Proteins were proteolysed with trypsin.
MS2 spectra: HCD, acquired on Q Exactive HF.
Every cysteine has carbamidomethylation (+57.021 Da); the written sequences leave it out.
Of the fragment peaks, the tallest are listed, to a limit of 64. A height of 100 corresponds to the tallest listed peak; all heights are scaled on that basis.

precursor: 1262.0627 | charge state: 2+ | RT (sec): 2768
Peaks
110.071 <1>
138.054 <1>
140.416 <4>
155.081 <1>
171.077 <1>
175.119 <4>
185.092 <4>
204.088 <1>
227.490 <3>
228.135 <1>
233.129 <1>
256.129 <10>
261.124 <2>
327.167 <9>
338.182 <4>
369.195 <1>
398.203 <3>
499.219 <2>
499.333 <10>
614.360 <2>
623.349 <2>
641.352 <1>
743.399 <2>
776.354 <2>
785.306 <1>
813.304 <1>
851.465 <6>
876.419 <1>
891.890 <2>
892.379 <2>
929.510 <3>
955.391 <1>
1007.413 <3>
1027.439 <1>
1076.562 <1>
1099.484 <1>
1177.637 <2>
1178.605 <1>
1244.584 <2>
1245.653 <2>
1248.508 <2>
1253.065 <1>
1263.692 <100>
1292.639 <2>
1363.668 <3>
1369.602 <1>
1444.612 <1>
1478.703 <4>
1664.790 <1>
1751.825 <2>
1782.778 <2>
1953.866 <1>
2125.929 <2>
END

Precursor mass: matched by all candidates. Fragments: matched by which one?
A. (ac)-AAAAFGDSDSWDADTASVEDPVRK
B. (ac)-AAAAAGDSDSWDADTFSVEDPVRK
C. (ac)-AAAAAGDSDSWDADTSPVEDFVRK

Option B: (ac)-AAAAAGDSDSWDADTFSVEDPVRK. Looking at matched b and y ions, we get 7 for A, 18 for B and 14 for C.

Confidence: 0.99
Identified fragments: 185.092 (b2), 228.135 (a3), 256.129 (b3), 327.167 (b4), 398.203 (b5), 499.333 (y4), 614.360 (y5), 743.399 (y6), 876.419 (y15^2), 929.510 (y8), 1076.562 (y9), 1177.637 (y10), 1253.065 (precursor-18^2), 1292.639 (y11), 1363.668 (y12), 1478.703 (y13), 1664.790 (y14), 1751.825 (y15), 1953.866 (y17), 2125.929 (y19)